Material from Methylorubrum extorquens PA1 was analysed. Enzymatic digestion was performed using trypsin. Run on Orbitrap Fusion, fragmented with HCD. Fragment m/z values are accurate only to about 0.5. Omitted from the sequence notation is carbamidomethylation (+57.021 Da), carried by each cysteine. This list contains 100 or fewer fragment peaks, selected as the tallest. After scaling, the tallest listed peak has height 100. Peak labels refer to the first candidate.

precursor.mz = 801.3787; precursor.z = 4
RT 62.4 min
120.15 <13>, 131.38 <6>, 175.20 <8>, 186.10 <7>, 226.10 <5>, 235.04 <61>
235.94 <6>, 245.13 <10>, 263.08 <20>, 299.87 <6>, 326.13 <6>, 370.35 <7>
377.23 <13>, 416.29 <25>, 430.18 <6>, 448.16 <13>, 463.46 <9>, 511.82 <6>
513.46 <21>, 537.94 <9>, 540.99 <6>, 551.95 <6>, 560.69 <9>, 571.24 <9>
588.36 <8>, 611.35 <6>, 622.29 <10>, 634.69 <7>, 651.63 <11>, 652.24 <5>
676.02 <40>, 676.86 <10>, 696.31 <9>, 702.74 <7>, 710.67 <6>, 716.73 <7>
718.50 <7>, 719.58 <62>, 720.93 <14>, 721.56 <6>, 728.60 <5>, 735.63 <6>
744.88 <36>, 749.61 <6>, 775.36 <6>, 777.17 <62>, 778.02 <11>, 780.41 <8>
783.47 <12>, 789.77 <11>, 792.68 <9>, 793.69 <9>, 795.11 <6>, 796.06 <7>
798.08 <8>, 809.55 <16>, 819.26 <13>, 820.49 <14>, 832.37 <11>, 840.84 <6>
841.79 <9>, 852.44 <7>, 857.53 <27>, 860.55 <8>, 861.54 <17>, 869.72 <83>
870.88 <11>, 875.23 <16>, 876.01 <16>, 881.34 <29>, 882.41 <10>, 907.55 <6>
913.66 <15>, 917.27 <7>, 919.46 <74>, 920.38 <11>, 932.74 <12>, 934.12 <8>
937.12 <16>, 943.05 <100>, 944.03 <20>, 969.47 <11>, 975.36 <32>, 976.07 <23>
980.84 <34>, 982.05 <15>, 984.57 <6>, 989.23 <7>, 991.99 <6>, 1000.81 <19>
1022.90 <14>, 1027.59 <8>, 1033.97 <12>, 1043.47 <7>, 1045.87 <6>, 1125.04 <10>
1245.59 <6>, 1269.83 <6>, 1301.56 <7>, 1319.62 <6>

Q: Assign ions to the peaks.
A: 175.20 y1 +R, 416.29 y3 +LQ, 676.02 y12^2, 719.58 y13^2 +S, 777.17 y14^2 +D, 840.84 y15^2 +Q, 869.72 y16^2 +G, 1000.81 y18^2 +DF, 819.26 y22^3, 857.53 y23^3 +D, 881.34 y24^3 +A, 919.46 y25^3 +N, 980.84 y27^3 +NA, 263.08 b2 +DF, 377.23 b3 +N, 448.16 b4 +A, 975.36 b18^2, 860.55 y16-H2O^2, 934.12 y17-H2O^2, 245.13 b2-H2O, 430.18 b4-H2O, 1022.90 b19-H2O^2, 235.04 a2, 943.05 y17^2 or y26^3, 120.15 immonium F

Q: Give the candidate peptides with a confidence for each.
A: DFNANADRNGQDFGQDSPLDVARPADLQR
Conf.: almost certain